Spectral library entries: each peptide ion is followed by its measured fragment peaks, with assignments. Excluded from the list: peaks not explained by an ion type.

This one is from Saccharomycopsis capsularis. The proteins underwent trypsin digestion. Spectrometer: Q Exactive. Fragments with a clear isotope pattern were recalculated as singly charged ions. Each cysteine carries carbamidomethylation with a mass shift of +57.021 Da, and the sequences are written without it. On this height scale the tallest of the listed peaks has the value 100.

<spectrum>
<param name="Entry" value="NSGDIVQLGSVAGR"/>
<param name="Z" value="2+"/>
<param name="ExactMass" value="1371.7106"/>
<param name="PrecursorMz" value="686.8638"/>
<x>174.087 175.119 202.082 228.134 232.140 242.077 260.087 286.141 303.176 356.120 357.103 373.169 374.130 402.246 459.219 470.189 487.213 489.276 546.299 659.383 770.414 787.441 886.509 999.590 1171.642</x>
<intensity>21.8 12.1 39.0 9.4 7.9 8.3 19.8 12.4 14.0 12.9 18.6 7.8 55.6 6.2 8.1 6.1 13.2 8.3 85.2 57.9 19.9 91.6 100.0 16.4 10.3</intensity>
<assignment>"a2" "y1" "b2" "int. VQ" "y2" "b3-NH3" "int. SGD" "int. GDI" "y3" "b4-H2O" "b4-NH3" "int. SGDI" "b4" "y4" "a5" "b5-NH3" "b5" "y5" "y6" "y7" "y8-NH3" "y8" "y9" "y10" "y12"</assignment>
</spectrum>
Match confidence: firm, 99%

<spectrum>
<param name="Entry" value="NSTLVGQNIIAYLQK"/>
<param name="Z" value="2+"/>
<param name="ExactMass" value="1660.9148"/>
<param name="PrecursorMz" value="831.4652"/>
<x>136.076 147.113 187.145 202.082 215.139 228.134 235.108 257.160 258.144 275.172 285.119 303.131 388.257 398.201 551.314 622.353 735.437 1147.649 1246.707</x>
<intensity>10.1 11.6 8.3 42.1 9.7 8.9 8.7 10.4 16.9 10.3 100.0 17.4 18.5 52.1 28.4 20.6 11.9 24.1 16.0</intensity>
<assignment>"imm. Y" "y1" "int. TL-CO" "b2" "int. TL" "int. NI" "int. AY" "y2-H2O" "y2-NH3" "y2" "b3-H2O" "b3" "y3" "b4-H2O" "y4" "y5" "y6" "y10" "y11"</assignment>
</spectrum>
Match confidence: firm, 99%

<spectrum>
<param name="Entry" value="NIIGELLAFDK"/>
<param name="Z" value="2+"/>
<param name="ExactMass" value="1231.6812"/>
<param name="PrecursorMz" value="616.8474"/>
<x>120.081 129.102 130.086 147.112 171.113 187.071 199.180 200.139 227.174 228.133 262.139 300.154 341.217 409.205 413.240 480.244 593.324 706.407 892.473 1005.560</x>
<intensity>16.1 12.5 5.4 8.2 3.5 2.1 5.0 100.0 2.9 29.4 6.3 9.8 2.5 8.9 5.3 11.7 6.6 3.6 18.6 18.9</intensity>
<assignment>"imm. F" "y1-H2O" "y1-NH3" "y1" "int. IG" "int. GE" "int. II-CO" "a2" "int. II" "b2" "y2" "int. IGE" "b3" "y3" "int. IIGE" "y4" "y5" "y6" "y8" "y9"</assignment>
</spectrum>
Match confidence: firm, 99%

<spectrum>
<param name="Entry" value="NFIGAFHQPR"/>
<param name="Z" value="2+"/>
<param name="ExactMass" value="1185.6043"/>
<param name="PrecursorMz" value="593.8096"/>
<x>101.071 110.071 120.080 175.118 234.122 262.117 266.123 272.170 375.201 400.227 413.190 537.286 684.352 755.389 812.410 925.493</x>
<intensity>3.8 13.7 46.6 11.1 93.0 34.1 4.1 17.1 11.5 9.1 8.4 20.7 13.6 4.9 100.0 44.0</intensity>
<assignment>"imm. Q" "imm. H" "imm. F" "y1" "a2" "b2" "int. HQ" "y2" "b3" "y3" "int. FHQ" "y4" "y5" "y6" "y7" "y8"</assignment>
</spectrum>
Match confidence: firm, 99%

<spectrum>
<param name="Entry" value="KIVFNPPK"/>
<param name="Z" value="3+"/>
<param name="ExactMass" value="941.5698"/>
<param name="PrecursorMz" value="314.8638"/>
<x>101.107 120.081 129.102 130.086 147.112 171.112 195.112 214.190 219.148 224.175 225.159 226.154 244.165 247.143 313.258 323.243 324.224 341.217 341.254 460.327 488.321</x>
<intensity>5.1 100.0 40.9 9.9 15.6 13.4 3.1 3.3 4.1 4.1 6.5 7.3 32.0 3.3 6.8 7.8 5.8 29.6 14.4 4.1 5.0</intensity>
<assignment>"a1" "imm. F" "y1-H2O" "y1-NH3" "y1" "y3^2" "int. PP" "a2" "int. VF-CO" "b2-H2O" "b2-NH3" "y2-H2O" "y2" "int. VF" "a3" "b3-H2O" "b3-NH3" "y3" "b3" "a4" "b4"</assignment>
</spectrum>
Match confidence: firm, 98%